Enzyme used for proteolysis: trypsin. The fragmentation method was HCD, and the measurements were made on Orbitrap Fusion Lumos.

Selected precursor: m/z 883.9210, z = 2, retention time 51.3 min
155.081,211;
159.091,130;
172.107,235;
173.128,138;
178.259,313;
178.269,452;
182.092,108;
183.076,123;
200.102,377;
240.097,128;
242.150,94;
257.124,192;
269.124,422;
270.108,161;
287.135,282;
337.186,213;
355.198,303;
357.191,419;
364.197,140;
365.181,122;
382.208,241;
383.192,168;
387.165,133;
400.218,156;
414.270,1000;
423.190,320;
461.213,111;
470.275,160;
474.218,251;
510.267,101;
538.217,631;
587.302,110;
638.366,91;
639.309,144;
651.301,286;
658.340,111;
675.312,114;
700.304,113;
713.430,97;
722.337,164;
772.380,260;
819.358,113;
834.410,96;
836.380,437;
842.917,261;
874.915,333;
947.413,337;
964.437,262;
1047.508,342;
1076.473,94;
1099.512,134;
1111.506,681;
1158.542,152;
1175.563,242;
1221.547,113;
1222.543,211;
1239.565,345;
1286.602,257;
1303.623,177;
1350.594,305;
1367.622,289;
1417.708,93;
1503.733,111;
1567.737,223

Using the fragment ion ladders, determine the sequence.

The 2+ precursor ion, m/z 883.9210, has neutral mass 1765.827 Da.

y ions read from the C-terminal end; the starting point is water plus a proton (19.018):
y? 423.190: +404.172 = unidentified residues
y? 538.217: +115.027 = D
y? 651.301: +113.084 = L/I
y? 722.337: +71.036 = A
y? 836.380: +114.043 = N
y? 964.437: +128.057 = Q
y? 1111.506: +147.069 = F
y? 1239.565: +128.059 = Q
y? 1367.622: +128.057 = Q
y? 1567.737: +200.115 = perhaps L/I + S, or T + V (order unknown)
Going from the last y ion to the whole peptide (MH+): 199.10 = perhaps A + Q (order unknown)

The b series goes from the N-terminus, and its starting value is a proton (1.007):
b2 200.102: +199.095 = perhaps A + Q (order unknown)
b3 287.135: +87.033 = S
b4 400.218: +113.083 = L/I

These singly charged ions give only part of the sequence: (199.095 Da)SLQQFQNALD(404.172 Da). I and L are not distinguished.

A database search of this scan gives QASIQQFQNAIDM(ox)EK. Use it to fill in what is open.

QA weighs 199.096, for the gap of 199.095.
M(ox)EK weighs 404.173, for the gap of 404.172.
Total: 1765.830 Da calculated, 1765.827 Da from the precursor.

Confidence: 99%
Ion assignments:
m/z 172.11: a2
m/z 182.09: b2-H2O
m/z 183.08: b2-NH3
m/z 200.10: b2
m/z 242.15: int. IQ
m/z 257.12: int. QQ
m/z 269.12: b3-H2O
m/z 270.11: b3-NH3
m/z 287.14: b3
m/z 382.21: b4-H2O
m/z 383.19: b4-NH3
m/z 400.22: b4
m/z 423.19: y3
m/z 461.21: int. FQNA
m/z 474.22: y4-CH4SO
m/z 510.27: b5-H2O
m/z 538.22: y4
m/z 587.30: y5-CH4SO
m/z 639.31: b6-NH3
m/z 651.30: y5
m/z 658.34: y6-CH4SO
m/z 675.31: y11-H2O^2
m/z 722.34: y6
m/z 772.38: y7-CH4SO
m/z 819.36: y7-NH3
m/z 836.38: y7
m/z 874.92: prec-H2O^2
m/z 947.41: y8-NH3
m/z 964.44: y8
m/z 1047.51: y9-CH4SO
m/z 1099.51: b10-NH3
m/z 1111.51: y9
m/z 1175.56: y10-CH4SO
m/z 1221.55: y10-H2O
m/z 1222.54: y10-NH3
m/z 1239.57: y10
m/z 1303.62: y11-CH4SO
m/z 1350.59: y11-NH3
m/z 1367.62: y11
m/z 1503.73: y13-CH4SO
m/z 1567.74: y13